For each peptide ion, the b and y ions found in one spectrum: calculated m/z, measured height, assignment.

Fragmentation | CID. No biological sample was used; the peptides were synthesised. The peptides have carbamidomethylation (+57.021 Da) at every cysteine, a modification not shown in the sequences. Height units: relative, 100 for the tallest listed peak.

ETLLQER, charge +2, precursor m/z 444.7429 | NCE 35
432.220(100%) y(3)|304.162(61%) y(2)|545.304(31%) y(4)|658.388(12%) y(5)|329.698(11%) y(5)^2|175.119(9%) y(1)|231.098(3%) b(2)|457.266(2%) b(4)
273.156(1%) y(4)^2|344.182(1%) b(3)|585.324(1%) b(5)

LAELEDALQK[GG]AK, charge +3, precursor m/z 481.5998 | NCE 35
629.836(100%) y(10)^2|588.346(32%) y(4)|665.354(27%) y(11)^2|742.362(23%) b(7)|460.288(17%) y(3)|185.128(11%) b(2)|565.314(10%) y(9)^2|351.219(8%) y(5)^2
671.325(7%) b(6)|218.150(5%) y(2)|314.171(5%) b(3)|386.737(5%) y(6)^2|444.251(5%) y(7)^2|508.772(5%) y(8)^2|701.430(5%) y(5)|294.677(4%) y(4)^2
427.255(3%) b(4)|556.298(3%) b(5)|613.325(3%) b(10)^2|855.446(3%) b(8)|983.504(2%) b(9)|772.468(1%) y(6)|887.495(1%) y(7)

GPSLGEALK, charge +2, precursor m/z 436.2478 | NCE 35
517.298(100%) y(5)|717.414(58%) y(7)|630.382(29%) y(6)|155.081(26%) b(2)|355.198(20%) b(4)|407.737(13%) y(8)^2|242.114(12%) b(3)|725.383(12%) b(8)
359.211(10%) y(7)^2|460.277(9%) y(4)|331.234(7%) y(3)|147.113(4%) y(1)|260.197(4%) y(2)|541.262(3%) b(6)|412.219(2%) b(5)|612.299(2%) b(7)

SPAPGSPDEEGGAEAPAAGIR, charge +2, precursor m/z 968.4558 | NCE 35
840.895(100%) y(18)^2|876.413(31%) y(19)^2|1439.676(16%) y(15)|584.352(12%) y(6)|655.389(11%) y(7)|1227.596(8%) y(13)|720.342(7%) y(15)^2|763.858(5%) y(16)^2
784.431(5%) y(8)|912.490(5%) y(10)|709.315(4%) b(8)|924.940(4%) y(20)^2|1098.554(4%) y(12)|497.235(3%) b(6)|1281.523(3%) b(14)|1352.560(3%) b(15)
1680.782(3%) y(18)|416.262(2%) y(4)|855.468(2%) y(9)|1591.687(2%) b(18)|792.368(1%) y(17)^2|838.358(1%) b(9)|1152.480(1%) b(13)|1342.623(1%) y(14)
1583.730(1%) y(17)|1751.819(1%) y(19)|1761.793(1%) b(20)

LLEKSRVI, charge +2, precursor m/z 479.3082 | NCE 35
422.766(100%) y(7)^2|731.441(82%) y(6)|602.398(45%) y(5)|413.761(38%) b(7)^2|474.303(32%) y(4)|366.224(28%) y(6)^2|227.175(26%) b(2)|364.227(21%) b(6)^2
356.218(9%) b(3)|387.271(7%) y(3)|301.703(4%) y(5)^2|727.446(4%) b(6)|826.515(4%) b(7)|844.525(4%) y(7)|231.170(3%) y(2)|242.660(3%) b(4)^2
571.345(2%) b(5)

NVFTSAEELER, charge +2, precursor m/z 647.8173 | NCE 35
1081.516(100%) y(9)|934.448(46%) y(8)|833.400(31%) y(7)|361.187(20%) b(3)|675.331(19%) y(5)|541.262(18%) y(9)^2|746.368(17%) y(6)|214.119(15%) b(2)
462.235(12%) b(4)|546.288(9%) y(4)|304.162(7%) y(2)|417.246(7%) y(3)|620.304(7%) b(6)|991.473(6%) b(9)|749.346(5%) b(7)|1120.516(5%) b(10)
590.796(3%) y(10)^2|878.389(3%) b(8)|549.267(2%) b(5)

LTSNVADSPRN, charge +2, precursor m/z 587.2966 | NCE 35
659.311(100%) y(6)|473.247(55%) y(4)|515.282(48%) b(5)|521.270(45%) b(10)^2|386.215(31%) y(3)|959.454(23%) y(9)|480.231(20%) y(9)^2|701.346(19%) b(7)
1041.532(17%) b(10)|758.379(11%) y(7)|788.378(9%) b(8)|215.139(8%) b(2)|872.422(7%) y(8)|530.755(6%) y(10)^2|289.162(5%) y(2)|416.214(2%) b(4)
885.431(1%) b(9)

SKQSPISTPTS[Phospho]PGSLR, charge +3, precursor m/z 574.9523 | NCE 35
447.708(100%) y(8)^2|498.232(39%) y(9)^2|829.441(34%) b(8)|641.362(33%) b(6)|541.748(29%) y(10)^2|646.816(29%) y(12)^2|894.408(28%) y(8)|529.309(22%) y(5)
728.394(15%) b(7)|431.225(12%) b(4)|415.224(9%) b(8)^2|696.308(8%) y(6)|754.361(8%) y(14)^2|528.278(7%) b(5)|265.158(6%) y(5)^2|514.275(6%) b(10)^2
690.332(6%) y(13)^2|598.290(5%) y(11)^2|797.355(5%) y(7)|216.134(4%) b(2)|432.257(4%) y(4)|321.184(3%) b(6)^2|344.193(3%) b(3)|375.235(3%) y(3)
1082.488(3%) y(10)|288.203(2%) y(2)|364.701(2%) b(7)^2|399.181(2%) y(7)^2|995.456(2%) y(9)|175.119(1%) y(1)|348.657(1%) y(6)^2|463.751(1%) b(9)^2
597.774(1%) b(11)^2|718.327(1%) b(14)^2|774.869(1%) b(15)^2

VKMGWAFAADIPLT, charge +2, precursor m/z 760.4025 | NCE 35
1190.603(100%) b(11)|700.388(50%) y(7)|330.202(34%) y(3)|644.331(25%) b(12)^2|891.455(12%) b(8)|820.417(11%) b(7)|673.349(9%) b(6)|1077.519(9%) b(10)
629.350(8%) y(6)|962.492(8%) b(9)|710.868(7%) y(13)^2|602.312(5%) b(5)|443.286(4%) y(4)|847.456(4%) y(8)|595.805(3%) b(11)^2|1292.634(3%) y(12)
233.150(2%) y(2)|558.313(2%) y(5)|918.493(2%) y(9)|1287.655(2%) b(12)

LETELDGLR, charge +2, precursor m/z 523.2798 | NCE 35
803.426(100%) y(7)|243.134(32%) b(2)|460.251(17%) y(4)|702.378(15%) y(6)|573.336(13%) y(5)|345.224(11%) y(3)|344.182(8%) b(3)|402.217(8%) y(7)^2
701.335(8%) b(6)|473.224(6%) b(4)|586.308(6%) b(5)|871.441(4%) b(8)|175.119(2%) y(1)|932.468(2%) y(8)

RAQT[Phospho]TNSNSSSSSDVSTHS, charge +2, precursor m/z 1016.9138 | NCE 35
906.380(100%) y(9)|530.257(74%) y(5)|1503.571(56%) b(14)|431.188(52%) y(4)|819.348(49%) y(8)|1496.609(45%) y(15)|1194.487(44%) y(12)|1602.639(40%) b(15)
1395.562(38%) y(14)|964.393(33%) b(18)^2|1080.444(33%) y(11)|645.284(30%) y(6)|540.726(29%) y(11)^2|895.863(29%) b(17)^2|1876.719(27%) y(18)|993.412(26%) y(10)
953.384(16%) b(8)|732.316(14%) y(7)|537.218(10%) b(4)|752.309(10%) b(6)|1790.719(9%) b(17)|344.156(8%) y(3)|938.863(7%) y(18)^2|1214.480(7%) b(11)
1281.519(6%) y(13)|638.266(4%) b(5)

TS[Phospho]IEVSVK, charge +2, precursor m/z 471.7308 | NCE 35
561.324(100%) y(5)|674.408(91%) y(6)|333.213(77%) y(3)|432.282(62%) y(4)|269.053(31%) b(2)|147.113(16%) y(1)|511.180(14%) b(4)|337.708(12%) y(6)^2
610.248(11%) b(5)|421.207(8%) y(7)^2|841.407(8%) y(7)|246.181(7%) y(2)|382.137(7%) b(3)|796.349(4%) b(7)|697.280(3%) b(6)|281.166(2%) y(5)^2